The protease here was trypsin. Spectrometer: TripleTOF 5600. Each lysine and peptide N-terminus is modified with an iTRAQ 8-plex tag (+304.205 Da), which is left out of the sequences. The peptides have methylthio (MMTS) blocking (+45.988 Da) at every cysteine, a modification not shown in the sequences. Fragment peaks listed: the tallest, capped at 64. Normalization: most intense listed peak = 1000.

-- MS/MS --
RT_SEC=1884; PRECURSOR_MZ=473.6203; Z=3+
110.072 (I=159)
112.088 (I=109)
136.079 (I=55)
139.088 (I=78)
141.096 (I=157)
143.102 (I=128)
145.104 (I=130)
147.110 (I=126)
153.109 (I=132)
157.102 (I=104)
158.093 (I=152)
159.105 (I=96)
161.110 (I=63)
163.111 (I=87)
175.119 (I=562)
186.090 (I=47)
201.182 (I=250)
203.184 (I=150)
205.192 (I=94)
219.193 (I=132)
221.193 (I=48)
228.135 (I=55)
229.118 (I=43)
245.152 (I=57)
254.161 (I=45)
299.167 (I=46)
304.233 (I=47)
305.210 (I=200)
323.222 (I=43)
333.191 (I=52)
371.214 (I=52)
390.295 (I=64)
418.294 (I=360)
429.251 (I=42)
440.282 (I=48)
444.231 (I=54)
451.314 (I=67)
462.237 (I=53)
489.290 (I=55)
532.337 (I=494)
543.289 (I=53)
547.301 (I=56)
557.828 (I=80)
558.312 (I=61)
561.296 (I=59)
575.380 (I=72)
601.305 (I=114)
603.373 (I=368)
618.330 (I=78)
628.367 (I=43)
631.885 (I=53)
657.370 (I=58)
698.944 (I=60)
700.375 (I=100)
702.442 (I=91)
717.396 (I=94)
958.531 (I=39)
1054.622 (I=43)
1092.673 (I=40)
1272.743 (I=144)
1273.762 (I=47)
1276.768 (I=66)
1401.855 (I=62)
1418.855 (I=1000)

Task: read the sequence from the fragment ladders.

Neutral mass 1417.839 Da (precursor m/z 473.6203, 3+).

We read the y series from the C-terminus, starting from water plus a proton (19.018):
y1 175.119: +156.101 = R
y? 489.290: +314.171 = a stretch that the mass alone does not identify
y? 618.330: +129.040 = E
y? 717.396: +99.066 = V
Last y -> MH+ (whole peptide): 701.45 = a stretch that the mass alone does not identify

b series from the N-terminal end, starting value H+ (1.007):
b1 418.294: +417.287 = L/I with the terminal +304.21
b2 532.337: +114.043 = N
b3 603.373: +71.036 = A
b4 702.442: +99.069 = V

These singly charged ions give only part of the sequence: LNAVVE[314.171 Da]R. L stands for leucine or isoleucine, which have the same mass.

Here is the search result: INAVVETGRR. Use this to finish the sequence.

314.171 = TGR (calculated 314.170)
The whole peptide comes to 1417.831 Da, against 1417.839 measured.

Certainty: near certain, 99%
Peak labels: 175.119 is y1, 489.290 is y4, 245.152 is y4++, 618.330 is y5, 717.396 is y6, 418.294 is b1, 532.337 is b2, 603.373 is b3, 702.442 is b4, 158.093 is y1-NH3, 371.214 is y3-NH3, 601.305 is y5-NH3, 700.375 is y6-NH3, 390.295 is a1, 575.380 is a3, 112.088 is immonium R-NH3, 305.210 is tag ion